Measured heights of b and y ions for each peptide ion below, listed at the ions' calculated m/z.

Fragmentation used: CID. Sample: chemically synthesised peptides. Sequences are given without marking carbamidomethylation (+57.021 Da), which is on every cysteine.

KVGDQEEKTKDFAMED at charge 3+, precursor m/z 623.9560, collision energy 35
228.17:2% = b2
263.09:6% = y2
285.19:1% = b3
329.16:1% = b6²⁺
394.13:5% = y3
400.22:10% = b4
428.18:2% = y7²⁺
465.16:2% = y4
478.71:2% = y8²⁺
508.26:3% = b9²⁺
528.28:3% = b5
542.75:10% = y9²⁺
572.30:18% = b10²⁺
607.27:18% = y10²⁺
629.82:5% = b11²⁺
657.32:14% = b6
671.80:1% = y11²⁺
703.35:8% = b12²⁺
727.26:12% = y6
735.82:17% = y12²⁺
738.87:31% = b13²⁺
786.36:15% = b7
793.34:3% = y13²⁺
804.39:100% = b14²⁺
821.85:22% = y14²⁺
855.36:5% = y7
868.91:38% = b15²⁺
871.38:82% = y15²⁺
914.46:4% = b8
956.40:6% = y8
1015.51:1% = b9
1084.50:1% = y9
1143.60:1% = b10
1213.54:1% = y10
1258.63:1% = b11
1342.58:1% = y11
1405.70:1% = b12

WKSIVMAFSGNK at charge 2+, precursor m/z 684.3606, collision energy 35
261.16:1% = y2
312.16:1% = y6²⁺
315.18:16% = b2
318.18:2% = y3
373.21:1% = b6²⁺
402.21:6% = b3
405.21:6% = y4
427.22:1% = y8²⁺
482.26:1% = b8²⁺
515.30:6% = b4
525.78:1% = b9²⁺
527.27:1% = y10²⁺
552.28:9% = y5
591.32:8% = y11²⁺
611.31:1% = b11²⁺
614.37:9% = b5
623.31:13% = y6
745.41:5% = b6
754.36:26% = y7
816.44:6% = b7
853.42:30% = y8
963.51:5% = b8
966.51:22% = y9
1050.54:3% = b9
1053.54:100% = y10
1107.57:1% = b10
1181.63:2% = y11
1221.61:2% = b11

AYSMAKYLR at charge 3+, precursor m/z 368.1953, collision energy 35
144.61:1% = y2²⁺
175.12:1% = y1
226.14:1% = y3²⁺
235.11:8% = b2
288.20:1% = y2
290.18:1% = y4²⁺
322.14:1% = b3
325.70:1% = y5²⁺
326.66:1% = b6²⁺
391.22:2% = y6²⁺
408.19:1% = b7²⁺
434.74:100% = y7²⁺
451.27:2% = y3
453.18:1% = b4
464.73:1% = b8²⁺
516.27:22% = y8²⁺
524.22:1% = b5
579.36:1% = y4
650.40:1% = y5
652.31:1% = b6
781.44:1% = y6